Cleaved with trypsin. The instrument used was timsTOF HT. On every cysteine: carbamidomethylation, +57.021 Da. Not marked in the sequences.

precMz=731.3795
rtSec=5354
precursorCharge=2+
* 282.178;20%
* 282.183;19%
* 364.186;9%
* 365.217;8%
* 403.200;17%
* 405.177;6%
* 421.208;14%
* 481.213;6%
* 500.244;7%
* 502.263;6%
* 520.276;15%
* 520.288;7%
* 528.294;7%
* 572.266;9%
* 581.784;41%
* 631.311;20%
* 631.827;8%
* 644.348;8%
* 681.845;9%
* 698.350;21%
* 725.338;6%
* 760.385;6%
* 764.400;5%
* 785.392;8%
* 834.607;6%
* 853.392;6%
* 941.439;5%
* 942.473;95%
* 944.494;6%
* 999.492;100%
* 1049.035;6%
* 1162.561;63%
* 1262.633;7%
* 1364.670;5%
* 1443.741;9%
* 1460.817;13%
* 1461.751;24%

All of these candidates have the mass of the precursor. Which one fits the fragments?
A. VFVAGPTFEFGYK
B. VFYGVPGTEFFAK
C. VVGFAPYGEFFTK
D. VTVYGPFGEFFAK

Best fit: D
Matched ions (b and y): 1 for A, 2 for B, 1 for C and 11 for D.

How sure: 99%
Fragment annotation: 365.217 = y3, 698.350 = y6, 942.473 = y8, 999.492 = y9, 500.244 = y9^2+, 1162.561 = y10, 581.784 = y10^2+, 631.311 = y11^2+, 681.845 = y12^2+, 520.276 = b5, 764.400 = b7, 282.183 = b3-18, 502.263 = b5-18, 364.186 = internal-TVY, 421.208 = internal-TVYG